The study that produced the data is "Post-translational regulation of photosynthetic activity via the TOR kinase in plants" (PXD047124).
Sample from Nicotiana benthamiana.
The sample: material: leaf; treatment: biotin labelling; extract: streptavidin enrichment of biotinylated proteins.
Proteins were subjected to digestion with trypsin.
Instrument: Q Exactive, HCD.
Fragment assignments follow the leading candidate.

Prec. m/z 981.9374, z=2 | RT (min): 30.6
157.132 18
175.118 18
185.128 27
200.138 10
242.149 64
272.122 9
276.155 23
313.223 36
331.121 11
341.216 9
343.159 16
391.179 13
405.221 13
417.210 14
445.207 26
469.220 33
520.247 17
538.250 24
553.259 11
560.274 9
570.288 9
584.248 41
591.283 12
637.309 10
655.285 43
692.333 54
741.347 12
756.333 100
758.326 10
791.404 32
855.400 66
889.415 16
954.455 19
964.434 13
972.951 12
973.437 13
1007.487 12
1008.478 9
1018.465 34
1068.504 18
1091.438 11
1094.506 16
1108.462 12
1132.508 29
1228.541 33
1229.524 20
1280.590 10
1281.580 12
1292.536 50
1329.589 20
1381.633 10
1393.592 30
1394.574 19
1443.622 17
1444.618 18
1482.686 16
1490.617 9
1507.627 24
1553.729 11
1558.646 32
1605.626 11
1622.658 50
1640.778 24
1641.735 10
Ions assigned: 175.118 y1 +R, 469.220 y3 +FM(ox), 584.248 y4 +D, 655.285 y5 +A, 756.333 y6 +T, 855.400 y7 +V, 1018.465 y8 +Y, 1132.508 y9 +N, 1292.536 y10 +C(cam), 1393.592 y11 +T, 1507.627 y12 +N, 1622.658 y13 +D, 185.128 b2 +IA, 242.149 b3 +G, 341.216 b4 +V, 570.288 b6 +DN, 1108.462 b10, 1641.735 b15, 405.221 y3-64, 520.247 y4-64, 591.283 y5-64, 692.333 y6-64, 791.404 y7-64, 1068.504 y9-64, 1228.541 y10-64, 1329.589 y11-64, 1443.622 y12-64, 1490.617 y12-17, 1558.646 y13-64, 1605.626 y13-17, 553.259 b6-17, 1091.438 b10-17, 157.132 a2, 313.223 a4, 272.122 internal GVD, 331.121 internal DNT, 343.159 internal AGVD, 1444.618 y12-64 isotope
Ranking: {"IAGVDNTC(cam)NYVTADFM(ox)R": 0.99}
Error: -0.5 ppm | Cleavages seen: 15 of 16 | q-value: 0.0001 | From protein: Methyltransferase (LOC104221372, A0A1U7VS68) | Precursor neutral mass: 1961.860 Da